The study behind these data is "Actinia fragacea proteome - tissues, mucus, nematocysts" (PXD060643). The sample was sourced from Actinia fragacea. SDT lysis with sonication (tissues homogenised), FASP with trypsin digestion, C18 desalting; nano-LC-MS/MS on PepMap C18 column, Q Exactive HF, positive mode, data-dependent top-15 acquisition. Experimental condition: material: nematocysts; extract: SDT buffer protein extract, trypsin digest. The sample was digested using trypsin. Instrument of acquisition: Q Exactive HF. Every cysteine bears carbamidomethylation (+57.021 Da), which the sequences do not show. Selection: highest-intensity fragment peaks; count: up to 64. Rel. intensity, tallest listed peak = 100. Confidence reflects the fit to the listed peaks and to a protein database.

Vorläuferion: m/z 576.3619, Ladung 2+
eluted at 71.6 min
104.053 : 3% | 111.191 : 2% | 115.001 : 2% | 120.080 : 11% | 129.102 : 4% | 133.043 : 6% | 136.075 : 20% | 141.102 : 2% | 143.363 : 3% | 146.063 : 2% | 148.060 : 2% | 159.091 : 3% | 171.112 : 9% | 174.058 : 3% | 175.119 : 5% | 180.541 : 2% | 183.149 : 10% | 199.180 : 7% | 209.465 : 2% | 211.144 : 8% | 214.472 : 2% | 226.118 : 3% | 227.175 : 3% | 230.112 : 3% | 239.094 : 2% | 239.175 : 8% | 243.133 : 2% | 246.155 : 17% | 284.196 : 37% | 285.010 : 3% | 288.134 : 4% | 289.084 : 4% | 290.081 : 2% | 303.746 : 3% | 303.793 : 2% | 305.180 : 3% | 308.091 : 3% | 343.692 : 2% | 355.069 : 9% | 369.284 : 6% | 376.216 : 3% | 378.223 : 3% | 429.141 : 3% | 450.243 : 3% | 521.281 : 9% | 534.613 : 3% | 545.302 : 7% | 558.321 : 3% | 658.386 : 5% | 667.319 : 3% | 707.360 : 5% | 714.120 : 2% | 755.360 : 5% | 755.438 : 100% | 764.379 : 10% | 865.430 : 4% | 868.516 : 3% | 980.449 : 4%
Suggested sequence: LGLIPIIADAR
Probability correct: 0.99
Other contenders: none
PTMs: none; Formula: C53H94N14O14; Share of listed intensity explained: 53%; Bonds covered: 7 of 10; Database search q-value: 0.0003; Observed mass: 1150.709 Da; Residues whose order the peaks leave open: L1-G2, I7-D9
Peak identities:
y1	175.12
y2	246.16
y5	545.30
y6	658.39
y7	755.44
y7(2+)	378.22
y8	868.52
b2	171.11
b3	284.20
int(IP-28)	183.15
int(LI-28)	199.18
int(IP)	211.14
int(LI)	227.18